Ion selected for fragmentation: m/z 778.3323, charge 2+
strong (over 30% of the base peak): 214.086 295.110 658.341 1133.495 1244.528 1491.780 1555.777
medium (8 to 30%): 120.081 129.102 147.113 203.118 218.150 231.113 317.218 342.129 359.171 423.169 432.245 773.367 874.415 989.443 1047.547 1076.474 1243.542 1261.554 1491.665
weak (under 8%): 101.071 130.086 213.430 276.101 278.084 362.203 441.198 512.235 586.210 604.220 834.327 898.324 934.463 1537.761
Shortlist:
1. FM(ox)QGSDTDPEDVAK (confidence 0.99)
PTMs: oxidation on M2
Chemical formula: C64H98N16O27S
Intensity explained: 66%
Bonds covered: 11 of 13
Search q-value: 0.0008
Stretches of unproven order: F1-M2, P9-E10
Ion assignments: 101.071 immonium Q; 120.081 immonium F; 129.102 y1-H2O+; 130.086 y1-NH3+; 147.113 y1+; 218.150 y2+; 231.113 b2-CH4SO+; 276.101 int. M(ox)Q; 295.110 b2+; 317.218 y3+; 342.129 int. DPE; 359.171 b3-CH4SO+; 423.169 b3+; 432.245 y4+; 441.198 int. PEDV; 512.235 int. PEDVA; 658.341 y6+; 773.367 y7+; 834.327 b8-CH4SO+; 874.415 y8+; 898.324 b8+; 989.443 y9+; 1076.474 y10+; 1133.495 y11+; 1243.542 y12-H2O+; 1244.528 y12-NH3+; 1261.554 y12+

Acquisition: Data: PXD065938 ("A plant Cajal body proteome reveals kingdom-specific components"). Species of origin: Nicotiana benthamiana. Recorded for this sample: material: leaf; extract: streptavidin-enriched biotinylated proteins; treatment: biotin labelling; method: Q Exactive HF, top7; pooled peak list. Proteins were digested with trypsin. These are deconvoluted peaks, so an ion of higher charge, the precursor included, can appear at its 1+ m/z.